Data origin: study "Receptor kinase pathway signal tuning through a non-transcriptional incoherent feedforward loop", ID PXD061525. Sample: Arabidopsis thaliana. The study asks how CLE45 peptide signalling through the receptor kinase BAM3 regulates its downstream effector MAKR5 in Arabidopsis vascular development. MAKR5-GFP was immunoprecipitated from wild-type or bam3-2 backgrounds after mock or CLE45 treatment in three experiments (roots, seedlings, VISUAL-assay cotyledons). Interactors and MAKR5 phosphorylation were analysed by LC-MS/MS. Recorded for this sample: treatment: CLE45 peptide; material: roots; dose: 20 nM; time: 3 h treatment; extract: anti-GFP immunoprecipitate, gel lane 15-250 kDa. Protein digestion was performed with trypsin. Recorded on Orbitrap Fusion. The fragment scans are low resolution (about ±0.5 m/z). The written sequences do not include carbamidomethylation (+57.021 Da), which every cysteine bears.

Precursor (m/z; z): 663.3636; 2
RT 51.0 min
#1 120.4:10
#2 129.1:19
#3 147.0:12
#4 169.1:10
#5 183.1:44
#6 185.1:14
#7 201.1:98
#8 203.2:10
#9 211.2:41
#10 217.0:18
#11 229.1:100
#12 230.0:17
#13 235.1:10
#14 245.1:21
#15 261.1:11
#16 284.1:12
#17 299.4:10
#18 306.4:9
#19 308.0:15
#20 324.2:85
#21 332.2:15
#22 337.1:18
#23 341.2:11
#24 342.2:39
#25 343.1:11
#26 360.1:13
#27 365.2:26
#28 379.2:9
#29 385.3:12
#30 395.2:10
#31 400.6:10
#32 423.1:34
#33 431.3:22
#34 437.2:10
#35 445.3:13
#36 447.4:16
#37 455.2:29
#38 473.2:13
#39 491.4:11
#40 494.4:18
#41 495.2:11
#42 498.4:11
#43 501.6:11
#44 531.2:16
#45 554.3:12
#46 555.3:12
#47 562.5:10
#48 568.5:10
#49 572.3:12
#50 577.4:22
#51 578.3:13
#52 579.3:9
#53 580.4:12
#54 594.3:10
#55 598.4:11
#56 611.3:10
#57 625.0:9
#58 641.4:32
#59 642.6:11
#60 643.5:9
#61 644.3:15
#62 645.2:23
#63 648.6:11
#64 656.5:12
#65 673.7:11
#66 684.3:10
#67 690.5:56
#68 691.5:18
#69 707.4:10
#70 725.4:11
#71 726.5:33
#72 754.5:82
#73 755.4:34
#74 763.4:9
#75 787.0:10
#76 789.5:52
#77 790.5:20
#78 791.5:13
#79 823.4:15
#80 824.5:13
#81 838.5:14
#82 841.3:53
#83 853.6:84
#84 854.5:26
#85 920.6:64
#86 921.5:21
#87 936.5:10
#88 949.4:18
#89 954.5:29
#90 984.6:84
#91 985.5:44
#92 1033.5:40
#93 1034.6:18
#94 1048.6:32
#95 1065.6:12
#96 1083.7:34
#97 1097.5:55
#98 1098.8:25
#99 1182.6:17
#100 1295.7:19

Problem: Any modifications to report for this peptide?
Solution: Yep: oxidation on M7.

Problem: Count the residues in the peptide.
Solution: Residue count: 11.

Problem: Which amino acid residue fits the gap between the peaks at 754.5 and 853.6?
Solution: Taking the difference yields 99.1, in agreement with valine (V), residue mass 99.1.

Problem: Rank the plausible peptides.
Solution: EVIMVLM[Oxidation]AYIK
P(correct): 99%

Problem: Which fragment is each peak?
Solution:
y1-H2O: 129.1
y1: 147.0
a2: 201.1
b2-H2O: 211.2
b2: 229.1
b3-H2O: 324.2
b3: 342.2
y3: 423.1
a4: 445.3
b4-H2O: 455.2
b4: 473.2
y4: 494.4
b5-H2O: 554.3
b5: 572.3
y5: 641.4
y6: 754.5
y6 M+1: 755.4
y7: 853.6
y7 M+1: 854.5
y8: 984.6
y8 M+1: 985.5
b9-H2O: 1048.6
y9: 1097.5

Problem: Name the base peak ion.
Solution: The peak at m/z 229.1 is b2: the first 2 residues (EV), charge 1+.